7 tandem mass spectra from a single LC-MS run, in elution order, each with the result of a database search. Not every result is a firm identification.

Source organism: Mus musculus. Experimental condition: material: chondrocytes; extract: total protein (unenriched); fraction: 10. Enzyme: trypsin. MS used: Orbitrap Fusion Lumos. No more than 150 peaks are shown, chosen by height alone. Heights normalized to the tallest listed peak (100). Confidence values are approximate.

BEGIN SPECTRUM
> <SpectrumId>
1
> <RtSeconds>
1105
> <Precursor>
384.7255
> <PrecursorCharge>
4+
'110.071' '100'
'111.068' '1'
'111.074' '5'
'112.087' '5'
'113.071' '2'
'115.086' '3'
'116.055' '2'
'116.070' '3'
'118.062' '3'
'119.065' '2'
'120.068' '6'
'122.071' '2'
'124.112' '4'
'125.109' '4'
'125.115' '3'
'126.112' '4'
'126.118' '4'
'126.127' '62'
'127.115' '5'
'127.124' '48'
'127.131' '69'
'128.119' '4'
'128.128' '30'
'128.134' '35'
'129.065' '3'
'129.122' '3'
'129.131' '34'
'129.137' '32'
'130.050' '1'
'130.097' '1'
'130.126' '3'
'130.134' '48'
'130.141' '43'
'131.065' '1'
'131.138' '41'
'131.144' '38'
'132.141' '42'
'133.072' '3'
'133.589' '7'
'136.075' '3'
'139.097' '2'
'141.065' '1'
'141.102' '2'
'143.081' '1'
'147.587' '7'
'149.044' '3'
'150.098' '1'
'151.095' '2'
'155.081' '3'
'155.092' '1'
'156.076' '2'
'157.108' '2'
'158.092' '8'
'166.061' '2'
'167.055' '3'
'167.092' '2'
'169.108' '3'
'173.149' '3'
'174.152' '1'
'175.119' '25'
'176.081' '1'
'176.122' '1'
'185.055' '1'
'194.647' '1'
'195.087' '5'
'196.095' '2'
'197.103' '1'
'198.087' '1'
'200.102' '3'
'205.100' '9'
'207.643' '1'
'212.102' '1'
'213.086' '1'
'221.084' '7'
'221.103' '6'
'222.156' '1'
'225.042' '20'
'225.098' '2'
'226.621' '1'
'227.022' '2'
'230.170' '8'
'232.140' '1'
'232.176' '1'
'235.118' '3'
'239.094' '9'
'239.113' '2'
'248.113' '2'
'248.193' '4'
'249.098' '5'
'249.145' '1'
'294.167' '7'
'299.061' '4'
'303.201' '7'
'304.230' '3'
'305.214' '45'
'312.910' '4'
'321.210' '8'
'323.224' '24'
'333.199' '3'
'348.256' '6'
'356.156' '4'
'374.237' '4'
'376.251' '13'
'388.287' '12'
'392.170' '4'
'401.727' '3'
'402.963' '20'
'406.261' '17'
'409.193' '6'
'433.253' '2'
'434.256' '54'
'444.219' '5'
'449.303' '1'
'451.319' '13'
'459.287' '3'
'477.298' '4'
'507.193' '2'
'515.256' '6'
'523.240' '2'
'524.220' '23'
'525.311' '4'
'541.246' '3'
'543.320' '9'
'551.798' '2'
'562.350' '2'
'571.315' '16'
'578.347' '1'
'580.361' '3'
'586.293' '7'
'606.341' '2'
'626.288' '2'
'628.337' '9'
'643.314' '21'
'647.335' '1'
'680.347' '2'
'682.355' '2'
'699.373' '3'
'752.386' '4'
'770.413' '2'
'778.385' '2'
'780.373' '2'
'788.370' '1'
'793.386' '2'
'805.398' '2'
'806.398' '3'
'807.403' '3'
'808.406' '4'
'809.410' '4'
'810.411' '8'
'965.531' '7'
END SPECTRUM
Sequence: RHDDK[TMTpro]EK[TMTpro] - medium, 65%
Ion assignments: 110.071 = imm. H | 111.074 = imm. H isotope | 112.087 = imm. R-NH3 | 126.118 = reporter | 126.127 = reporter | 127.124 = reporter | 127.131 = reporter | 128.128 = reporter | 128.134 = reporter | 129.131 = reporter | 129.137 = reporter | 130.134 = reporter | 130.141 = reporter | 131.138 = reporter | 131.144 = reporter | 132.141 = reporter | 147.587 = b2++ | 196.095 = b3-H2O++ | 205.100 = b3++ | 294.167 = b2+ | 305.214 = whole tag | 392.170 = b3-NH3+ | 409.193 = b3+ | 451.319 = y1+ | 507.193 = b4-NH3+ | 524.220 = b4+ | 562.350 = y2-H2O+ | 580.361 = y2+

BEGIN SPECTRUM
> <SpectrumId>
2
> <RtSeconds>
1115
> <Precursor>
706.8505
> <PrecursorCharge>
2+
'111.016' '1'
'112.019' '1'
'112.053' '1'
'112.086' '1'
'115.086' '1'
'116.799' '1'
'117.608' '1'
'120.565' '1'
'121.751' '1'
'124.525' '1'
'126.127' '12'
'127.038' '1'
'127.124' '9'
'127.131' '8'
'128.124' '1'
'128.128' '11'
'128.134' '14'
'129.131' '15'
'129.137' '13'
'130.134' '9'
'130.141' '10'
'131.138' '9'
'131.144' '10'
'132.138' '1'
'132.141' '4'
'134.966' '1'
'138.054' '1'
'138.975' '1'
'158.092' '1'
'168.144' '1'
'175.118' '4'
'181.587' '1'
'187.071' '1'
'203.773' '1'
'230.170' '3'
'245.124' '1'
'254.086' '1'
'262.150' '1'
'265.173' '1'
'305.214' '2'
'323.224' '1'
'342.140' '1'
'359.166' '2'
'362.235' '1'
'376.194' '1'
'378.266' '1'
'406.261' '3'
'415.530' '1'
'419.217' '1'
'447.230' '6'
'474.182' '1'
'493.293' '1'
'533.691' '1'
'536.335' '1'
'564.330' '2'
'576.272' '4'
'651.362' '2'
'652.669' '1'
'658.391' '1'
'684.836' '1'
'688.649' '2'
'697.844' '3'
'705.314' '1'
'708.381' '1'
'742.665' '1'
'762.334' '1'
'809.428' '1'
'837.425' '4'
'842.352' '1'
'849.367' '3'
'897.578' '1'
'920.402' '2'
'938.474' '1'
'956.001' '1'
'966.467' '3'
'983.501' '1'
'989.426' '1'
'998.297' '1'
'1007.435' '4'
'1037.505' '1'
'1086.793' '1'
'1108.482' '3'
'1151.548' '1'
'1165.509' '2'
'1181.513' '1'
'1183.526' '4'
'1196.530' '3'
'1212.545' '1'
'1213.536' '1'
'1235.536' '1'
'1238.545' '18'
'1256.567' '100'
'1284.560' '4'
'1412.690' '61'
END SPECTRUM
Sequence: [TMTpro]-TSASGEEANSR - high, 99%
Monoisotopic mass: 1411.6864 Da; Intensity explained: 60%; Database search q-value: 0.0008; Species: Mus musculus
Ion assignments: 112.086 = imm. R-NH3 | 126.127 = reporter | 127.124 = reporter | 127.131 = reporter | 128.124 = reporter | 128.128 = reporter | 128.134 = reporter | 129.131 = reporter | 129.137 = reporter | 130.134 = reporter | 130.141 = reporter | 131.138 = reporter | 131.144 = reporter | 132.138 = reporter | 132.141 = reporter | 158.092 = y1-NH3+ | 175.118 = y1+ | 245.124 = y2-NH3+ | 262.150 = y2+ | 305.214 = whole tag | 359.166 = y3-NH3+ | 376.194 = y3+ | 378.266 = a1+ | 406.261 = b1+ | 447.230 = y4+ | 493.293 = b2+ | 536.335 = a3+ | 564.330 = b3+ | 576.272 = y5+ | 651.362 = b4+ | 697.844 = precursor-H2O++ | 762.334 = y7+ | 809.428 = a6+ | 837.425 = b6+ | 849.367 = y8+ | 920.402 = y9+ | 938.474 = a7+ | 966.467 = b7+ | 989.426 = y10-H2O+ | 1007.435 = y10+ | 1037.505 = b8+ | 1151.548 = b9+ | 1412.690 = precursor+

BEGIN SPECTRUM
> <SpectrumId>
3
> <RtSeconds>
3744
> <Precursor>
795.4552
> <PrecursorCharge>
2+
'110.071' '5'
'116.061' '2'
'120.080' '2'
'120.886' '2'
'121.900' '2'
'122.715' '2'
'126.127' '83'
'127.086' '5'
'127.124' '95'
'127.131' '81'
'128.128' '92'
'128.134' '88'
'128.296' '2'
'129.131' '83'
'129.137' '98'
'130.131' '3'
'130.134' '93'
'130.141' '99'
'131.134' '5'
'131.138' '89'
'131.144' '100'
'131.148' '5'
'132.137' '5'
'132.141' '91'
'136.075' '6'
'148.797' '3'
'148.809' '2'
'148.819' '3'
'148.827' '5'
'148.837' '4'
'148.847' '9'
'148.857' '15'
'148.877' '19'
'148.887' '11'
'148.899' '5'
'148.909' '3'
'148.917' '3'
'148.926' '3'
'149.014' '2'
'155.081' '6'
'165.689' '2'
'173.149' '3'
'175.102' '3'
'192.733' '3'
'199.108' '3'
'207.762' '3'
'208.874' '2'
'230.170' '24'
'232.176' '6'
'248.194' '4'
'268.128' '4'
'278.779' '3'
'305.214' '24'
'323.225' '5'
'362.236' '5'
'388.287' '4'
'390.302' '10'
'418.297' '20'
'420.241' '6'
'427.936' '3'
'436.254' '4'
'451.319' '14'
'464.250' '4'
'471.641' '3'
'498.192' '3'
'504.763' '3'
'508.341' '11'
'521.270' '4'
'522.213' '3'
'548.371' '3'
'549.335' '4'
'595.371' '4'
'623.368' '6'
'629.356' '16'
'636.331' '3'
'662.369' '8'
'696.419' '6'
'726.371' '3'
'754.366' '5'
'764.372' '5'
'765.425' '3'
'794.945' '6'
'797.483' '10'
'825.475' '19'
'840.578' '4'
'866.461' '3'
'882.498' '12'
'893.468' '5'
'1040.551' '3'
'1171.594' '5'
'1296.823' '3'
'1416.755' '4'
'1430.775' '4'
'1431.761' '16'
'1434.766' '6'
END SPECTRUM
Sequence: [TMTpro]-LMSGAETSGK[TMTpro] with an M+1 precursor - fairly high, 90%
Monoisotopic mass: 1587.8787 Da; Intensity explained: 77%; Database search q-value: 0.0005; Species: Mus musculus
Ion assignments: 126.127 = reporter | 127.124 = reporter | 127.131 = reporter | 128.128 = reporter | 128.134 = reporter | 129.131 = reporter | 129.137 = reporter | 130.131 = reporter | 130.134 = reporter | 130.141 = reporter | 131.134 = reporter | 131.138 = reporter | 131.144 = reporter | 131.148 = reporter | 132.137 = reporter | 132.141 = reporter | 305.214 = whole tag | 390.302 = a1+ | 418.297 = b1+ | 451.319 = y1+ | 508.341 = y2+ | 549.335 = b2+ | 595.371 = y3+ | 696.419 = y4+ | 794.945 = precursor++ | 893.468 = b6+ | 1040.551 = y8+ | 1171.594 = y9+

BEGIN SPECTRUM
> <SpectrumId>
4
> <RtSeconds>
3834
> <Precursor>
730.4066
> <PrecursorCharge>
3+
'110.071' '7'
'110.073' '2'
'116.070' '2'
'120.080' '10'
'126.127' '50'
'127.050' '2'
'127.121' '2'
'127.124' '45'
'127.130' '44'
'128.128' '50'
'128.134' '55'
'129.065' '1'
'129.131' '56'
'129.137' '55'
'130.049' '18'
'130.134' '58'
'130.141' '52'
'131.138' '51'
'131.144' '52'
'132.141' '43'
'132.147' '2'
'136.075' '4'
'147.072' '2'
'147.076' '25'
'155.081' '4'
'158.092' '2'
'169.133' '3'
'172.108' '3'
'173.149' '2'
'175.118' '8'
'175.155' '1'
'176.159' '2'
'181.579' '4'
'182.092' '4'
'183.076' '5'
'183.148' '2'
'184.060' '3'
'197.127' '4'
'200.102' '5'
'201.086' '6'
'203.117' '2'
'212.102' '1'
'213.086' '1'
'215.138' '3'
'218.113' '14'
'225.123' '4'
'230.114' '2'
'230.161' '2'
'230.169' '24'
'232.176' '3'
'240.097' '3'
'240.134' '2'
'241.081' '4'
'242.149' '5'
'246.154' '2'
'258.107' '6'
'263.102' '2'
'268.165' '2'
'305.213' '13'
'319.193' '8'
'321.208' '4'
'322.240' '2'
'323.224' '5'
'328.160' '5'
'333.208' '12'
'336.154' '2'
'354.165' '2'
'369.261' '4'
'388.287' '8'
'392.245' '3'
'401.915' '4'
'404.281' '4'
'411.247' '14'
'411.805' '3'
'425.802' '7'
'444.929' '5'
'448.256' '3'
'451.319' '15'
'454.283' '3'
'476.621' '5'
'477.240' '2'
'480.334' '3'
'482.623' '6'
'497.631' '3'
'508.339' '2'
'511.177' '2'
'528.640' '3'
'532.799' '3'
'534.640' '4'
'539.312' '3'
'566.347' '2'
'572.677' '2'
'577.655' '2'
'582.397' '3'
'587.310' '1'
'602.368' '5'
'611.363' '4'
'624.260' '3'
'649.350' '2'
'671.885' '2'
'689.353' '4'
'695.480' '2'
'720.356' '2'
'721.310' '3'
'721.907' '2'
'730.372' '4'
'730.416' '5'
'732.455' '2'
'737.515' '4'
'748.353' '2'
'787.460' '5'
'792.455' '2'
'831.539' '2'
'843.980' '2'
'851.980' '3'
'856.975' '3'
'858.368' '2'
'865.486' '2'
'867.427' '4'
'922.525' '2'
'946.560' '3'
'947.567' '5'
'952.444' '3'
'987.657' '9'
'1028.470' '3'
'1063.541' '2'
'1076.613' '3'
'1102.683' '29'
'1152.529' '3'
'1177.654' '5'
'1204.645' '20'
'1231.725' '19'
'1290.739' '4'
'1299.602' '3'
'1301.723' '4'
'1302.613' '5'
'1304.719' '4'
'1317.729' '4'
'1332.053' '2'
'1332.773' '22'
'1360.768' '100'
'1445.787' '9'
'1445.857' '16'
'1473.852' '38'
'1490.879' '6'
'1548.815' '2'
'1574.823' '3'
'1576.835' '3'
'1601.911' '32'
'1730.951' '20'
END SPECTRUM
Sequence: [TMTpro]-K[TMTpro]LHDEEIQELQAQ - high, 99%
Monoisotopic mass: 2188.1985 Da; Intensity explained: 70%; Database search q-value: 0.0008; Species: Mus musculus
Ion assignments: 110.071 = imm. H | 126.127 = reporter | 127.121 = reporter | 127.124 = reporter | 127.130 = reporter | 128.128 = reporter | 128.134 = reporter | 129.065 = y1-H2O+ | 129.131 = reporter | 129.137 = reporter | 130.134 = reporter | 130.141 = reporter | 131.138 = reporter | 131.144 = reporter | 132.141 = reporter | 132.147 = reporter | 147.076 = y1+ | 200.102 = y2-H2O+ | 201.086 = y2-NH3+ | 218.113 = y2+ | 230.114 = int(QE-CO) | 240.097 = int(QE-H2O) | 242.149 = int(IQ) | 258.107 = int(QE) | 305.213 = whole tag | 328.160 = y3-H2O+ | 369.261 = b1++ | 425.802 = b2++ | 511.177 = int(HDEE) | 671.885 = b6-H2O++ | 737.515 = b1+ | 792.455 = b8-H2O++ | 856.975 = b9-H2O++ | 922.525 = b10++ | 987.657 = b3+ | 1102.683 = b4+ | 1231.725 = b5+ | 1332.773 = a6+ | 1360.768 = b6+ | 1445.857 = a7+ | 1473.852 = b7+ | 1601.911 = b8+ | 1730.951 = b9+

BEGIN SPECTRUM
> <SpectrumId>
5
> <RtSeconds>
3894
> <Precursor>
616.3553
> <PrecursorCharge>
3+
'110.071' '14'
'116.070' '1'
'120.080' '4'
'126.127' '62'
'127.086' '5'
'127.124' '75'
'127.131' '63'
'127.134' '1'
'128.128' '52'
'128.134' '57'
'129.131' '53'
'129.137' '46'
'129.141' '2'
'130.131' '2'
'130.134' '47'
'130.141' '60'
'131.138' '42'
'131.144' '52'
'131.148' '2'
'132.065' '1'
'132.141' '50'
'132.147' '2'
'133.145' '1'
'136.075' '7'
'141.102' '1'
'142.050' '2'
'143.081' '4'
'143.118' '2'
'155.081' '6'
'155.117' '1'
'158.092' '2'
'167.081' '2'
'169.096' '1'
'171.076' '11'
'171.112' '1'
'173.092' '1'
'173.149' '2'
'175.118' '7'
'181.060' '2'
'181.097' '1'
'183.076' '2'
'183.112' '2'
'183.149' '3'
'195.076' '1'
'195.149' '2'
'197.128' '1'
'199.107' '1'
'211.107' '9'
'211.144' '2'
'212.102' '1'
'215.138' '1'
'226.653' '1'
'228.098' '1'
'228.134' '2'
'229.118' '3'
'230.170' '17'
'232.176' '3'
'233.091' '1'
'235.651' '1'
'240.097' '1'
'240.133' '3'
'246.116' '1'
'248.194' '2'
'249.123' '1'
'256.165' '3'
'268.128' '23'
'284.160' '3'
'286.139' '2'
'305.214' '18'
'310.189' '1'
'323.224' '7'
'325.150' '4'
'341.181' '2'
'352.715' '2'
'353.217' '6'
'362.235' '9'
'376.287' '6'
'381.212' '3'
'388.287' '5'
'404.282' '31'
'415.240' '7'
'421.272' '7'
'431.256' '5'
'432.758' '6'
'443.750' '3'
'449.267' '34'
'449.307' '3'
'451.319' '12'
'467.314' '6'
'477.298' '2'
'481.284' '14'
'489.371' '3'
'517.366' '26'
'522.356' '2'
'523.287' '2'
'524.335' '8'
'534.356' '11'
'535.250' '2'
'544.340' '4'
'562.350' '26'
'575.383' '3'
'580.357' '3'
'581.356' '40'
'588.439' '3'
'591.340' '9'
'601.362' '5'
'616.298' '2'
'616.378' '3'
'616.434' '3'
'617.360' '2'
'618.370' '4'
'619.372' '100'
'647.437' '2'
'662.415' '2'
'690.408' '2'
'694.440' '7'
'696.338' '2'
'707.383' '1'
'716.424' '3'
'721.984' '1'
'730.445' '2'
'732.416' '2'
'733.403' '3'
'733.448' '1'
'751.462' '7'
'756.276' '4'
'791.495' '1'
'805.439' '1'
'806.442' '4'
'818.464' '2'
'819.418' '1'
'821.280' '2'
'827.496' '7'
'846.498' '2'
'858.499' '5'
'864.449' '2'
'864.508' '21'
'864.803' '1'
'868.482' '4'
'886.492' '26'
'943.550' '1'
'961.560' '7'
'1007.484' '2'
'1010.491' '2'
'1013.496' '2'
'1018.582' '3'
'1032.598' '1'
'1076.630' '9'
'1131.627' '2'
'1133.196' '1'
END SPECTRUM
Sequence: not identified

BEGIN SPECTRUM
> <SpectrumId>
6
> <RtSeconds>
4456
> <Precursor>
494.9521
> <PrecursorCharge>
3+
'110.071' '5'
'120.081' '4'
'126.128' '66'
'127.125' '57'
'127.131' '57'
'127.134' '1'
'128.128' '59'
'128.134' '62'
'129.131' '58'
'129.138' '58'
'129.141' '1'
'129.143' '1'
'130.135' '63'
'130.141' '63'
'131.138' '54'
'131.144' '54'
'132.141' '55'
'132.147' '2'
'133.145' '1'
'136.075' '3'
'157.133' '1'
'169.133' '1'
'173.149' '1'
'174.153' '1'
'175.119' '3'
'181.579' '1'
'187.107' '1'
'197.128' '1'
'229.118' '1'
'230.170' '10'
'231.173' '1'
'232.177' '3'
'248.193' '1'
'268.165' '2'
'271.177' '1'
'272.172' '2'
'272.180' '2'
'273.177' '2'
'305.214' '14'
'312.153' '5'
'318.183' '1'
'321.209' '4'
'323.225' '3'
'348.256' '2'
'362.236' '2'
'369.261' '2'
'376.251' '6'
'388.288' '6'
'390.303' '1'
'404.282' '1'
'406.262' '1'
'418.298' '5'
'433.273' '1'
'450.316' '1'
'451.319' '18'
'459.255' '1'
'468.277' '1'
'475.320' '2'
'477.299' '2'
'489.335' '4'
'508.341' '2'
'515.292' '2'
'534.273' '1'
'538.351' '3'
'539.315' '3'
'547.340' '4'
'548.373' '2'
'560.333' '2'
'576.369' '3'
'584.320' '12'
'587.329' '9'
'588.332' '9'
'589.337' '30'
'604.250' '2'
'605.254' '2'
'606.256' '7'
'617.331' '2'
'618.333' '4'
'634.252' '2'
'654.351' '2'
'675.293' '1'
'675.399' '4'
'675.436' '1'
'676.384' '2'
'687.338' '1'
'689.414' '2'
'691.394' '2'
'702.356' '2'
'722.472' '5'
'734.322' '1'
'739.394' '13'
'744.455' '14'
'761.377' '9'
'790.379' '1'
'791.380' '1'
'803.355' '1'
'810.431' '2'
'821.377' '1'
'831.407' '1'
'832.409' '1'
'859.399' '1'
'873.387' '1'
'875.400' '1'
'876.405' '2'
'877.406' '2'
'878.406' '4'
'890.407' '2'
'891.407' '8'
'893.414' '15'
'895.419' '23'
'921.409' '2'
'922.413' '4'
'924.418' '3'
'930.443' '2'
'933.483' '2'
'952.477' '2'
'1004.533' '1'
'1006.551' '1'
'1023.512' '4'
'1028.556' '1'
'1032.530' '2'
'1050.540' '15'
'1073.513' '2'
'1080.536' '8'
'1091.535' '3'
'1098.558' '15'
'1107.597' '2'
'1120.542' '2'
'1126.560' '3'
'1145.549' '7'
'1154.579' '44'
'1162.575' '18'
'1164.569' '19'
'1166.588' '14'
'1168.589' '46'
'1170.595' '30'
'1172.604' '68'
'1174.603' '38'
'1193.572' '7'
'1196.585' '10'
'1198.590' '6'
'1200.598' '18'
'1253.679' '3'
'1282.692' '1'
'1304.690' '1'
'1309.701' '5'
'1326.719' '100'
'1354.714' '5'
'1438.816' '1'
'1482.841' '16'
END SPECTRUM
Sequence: [TMTpro]-ATFDAISK[TMTpro] + a sodium ion in place of a proton (+21.982 Da) (site open) - low, 40%
Ion assignments: 120.081 = imm. F | 126.128 = reporter | 127.125 = reporter | 127.131 = reporter | 127.134 = reporter | 128.128 = reporter | 128.134 = reporter | 129.131 = reporter | 129.138 = reporter | 129.141 = reporter | 129.143 = reporter | 130.135 = reporter | 130.141 = reporter | 131.138 = reporter | 131.144 = reporter | 132.141 = reporter | 132.147 = reporter | 133.145 = reporter | 305.214 = whole tag | 348.256 = a1+ | 376.251 = b1+ | 451.319 = y1+ | 477.299 = b2+ | 538.351 = y2+ | 722.472 = y4+ | 761.377 = b4+ | 832.409 = b5+ | 1004.533 = a7+ | 1006.551 = y6+ | 1032.530 = b7+ | 1107.597 = y7+ | 1482.841 = precursor+

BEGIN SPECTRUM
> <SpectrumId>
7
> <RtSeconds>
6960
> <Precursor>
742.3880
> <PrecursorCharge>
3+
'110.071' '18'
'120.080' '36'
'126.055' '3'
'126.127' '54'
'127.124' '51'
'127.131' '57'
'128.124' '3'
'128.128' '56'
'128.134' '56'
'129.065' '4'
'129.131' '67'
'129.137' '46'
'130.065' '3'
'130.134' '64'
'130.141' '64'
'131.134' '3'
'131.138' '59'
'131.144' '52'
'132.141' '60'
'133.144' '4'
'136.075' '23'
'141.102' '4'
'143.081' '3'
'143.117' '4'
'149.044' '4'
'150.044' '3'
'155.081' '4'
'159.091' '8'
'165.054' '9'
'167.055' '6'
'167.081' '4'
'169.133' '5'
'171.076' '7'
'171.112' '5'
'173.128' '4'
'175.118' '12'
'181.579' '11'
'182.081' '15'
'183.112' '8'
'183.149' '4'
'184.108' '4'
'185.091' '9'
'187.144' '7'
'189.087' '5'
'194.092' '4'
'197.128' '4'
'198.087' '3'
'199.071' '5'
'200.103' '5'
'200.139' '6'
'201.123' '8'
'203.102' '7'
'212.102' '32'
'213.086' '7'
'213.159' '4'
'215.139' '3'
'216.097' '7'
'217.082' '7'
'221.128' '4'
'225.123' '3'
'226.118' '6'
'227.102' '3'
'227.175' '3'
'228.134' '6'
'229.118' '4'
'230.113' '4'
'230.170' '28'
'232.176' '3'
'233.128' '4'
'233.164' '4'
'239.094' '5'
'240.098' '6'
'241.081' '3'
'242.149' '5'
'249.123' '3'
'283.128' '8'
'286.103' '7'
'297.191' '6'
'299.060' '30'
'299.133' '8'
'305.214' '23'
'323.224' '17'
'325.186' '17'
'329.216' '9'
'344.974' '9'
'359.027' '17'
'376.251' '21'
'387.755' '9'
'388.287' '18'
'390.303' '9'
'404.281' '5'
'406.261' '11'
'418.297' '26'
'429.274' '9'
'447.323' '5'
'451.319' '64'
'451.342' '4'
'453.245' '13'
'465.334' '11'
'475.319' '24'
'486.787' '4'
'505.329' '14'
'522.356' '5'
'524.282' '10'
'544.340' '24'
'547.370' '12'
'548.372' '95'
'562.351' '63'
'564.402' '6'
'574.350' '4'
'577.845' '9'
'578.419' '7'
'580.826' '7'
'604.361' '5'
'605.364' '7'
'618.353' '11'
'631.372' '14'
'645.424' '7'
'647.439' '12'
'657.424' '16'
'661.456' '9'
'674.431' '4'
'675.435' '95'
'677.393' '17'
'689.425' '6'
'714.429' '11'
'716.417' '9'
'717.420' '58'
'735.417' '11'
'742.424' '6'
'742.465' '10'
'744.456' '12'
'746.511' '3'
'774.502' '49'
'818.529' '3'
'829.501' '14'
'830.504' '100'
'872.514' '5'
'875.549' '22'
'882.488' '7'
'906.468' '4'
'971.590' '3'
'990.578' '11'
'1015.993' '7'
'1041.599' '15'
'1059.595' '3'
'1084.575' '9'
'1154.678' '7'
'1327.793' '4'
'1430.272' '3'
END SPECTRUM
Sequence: [TMTpro]-AVSLVTDSTSTFLSQTTY - high, 99%
Monoisotopic mass: 2224.1435 Da; Intensity explained: 49%; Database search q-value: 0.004; Species: Mus musculus
Ion assignments: 120.080 = imm. F | 126.127 = reporter | 127.124 = reporter | 127.131 = reporter | 128.124 = reporter | 128.128 = reporter | 128.134 = reporter | 129.131 = reporter | 129.137 = reporter | 130.134 = reporter | 130.141 = reporter | 131.134 = reporter | 131.138 = reporter | 131.144 = reporter | 132.141 = reporter | 133.144 = reporter | 136.075 = imm. Y | 182.081 = y1+ | 283.128 = y2+ | 305.214 = whole tag | 376.251 = b1+ | 447.323 = a2+ | 475.319 = b2+ | 544.340 = b3-H2O+ | 562.351 = b3+ | 647.439 = a4+ | 657.424 = b4-H2O+ | 675.435 = b4+ | 746.511 = a5+ | 774.502 = b5+ | 875.549 = b6+ | 990.578 = b7+ | 1059.595 = b8-H2O+